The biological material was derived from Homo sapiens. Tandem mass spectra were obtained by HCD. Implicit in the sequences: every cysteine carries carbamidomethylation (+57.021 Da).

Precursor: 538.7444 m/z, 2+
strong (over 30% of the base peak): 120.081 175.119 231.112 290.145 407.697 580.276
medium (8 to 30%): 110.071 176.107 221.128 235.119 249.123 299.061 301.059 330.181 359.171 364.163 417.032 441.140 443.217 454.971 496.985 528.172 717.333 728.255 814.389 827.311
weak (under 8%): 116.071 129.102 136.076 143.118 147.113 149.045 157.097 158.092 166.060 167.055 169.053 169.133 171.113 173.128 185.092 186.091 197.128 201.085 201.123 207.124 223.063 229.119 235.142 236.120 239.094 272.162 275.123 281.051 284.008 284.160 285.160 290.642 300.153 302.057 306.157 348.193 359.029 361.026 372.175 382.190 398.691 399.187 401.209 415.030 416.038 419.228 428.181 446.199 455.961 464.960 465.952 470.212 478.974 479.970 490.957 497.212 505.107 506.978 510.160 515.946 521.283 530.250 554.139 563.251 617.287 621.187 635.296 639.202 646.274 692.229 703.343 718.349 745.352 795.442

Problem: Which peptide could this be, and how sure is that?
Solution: FDPHHHMR
Probability correct: 99%
Lower-ranked matches: none in contention

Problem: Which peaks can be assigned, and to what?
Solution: {"110.07": "imm. H", "120.08": "imm. F", "158.09": "y1-NH3", "175.12": "y1", "290.64": "y4++", "306.16": "y2", "359.17": "y5++", "372.18": "int(PHH)", "399.19": "y6-NH3++", "407.70": "y6++", "443.22": "y3", "497.21": "b4", "563.25": "y4-NH3", "580.28": "y4", "717.33": "y5", "814.39": "y6"}

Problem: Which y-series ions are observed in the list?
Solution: y1, y2, y3, y4, y5 and y6.

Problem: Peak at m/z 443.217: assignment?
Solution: The peak at m/z 443.217 is assigned to y3, which represents the last 3 residues (HMR), charge 1+.

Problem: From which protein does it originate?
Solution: Transducin-like enhancer protein 4 (TLE4, Q04727), residues 424 to 431.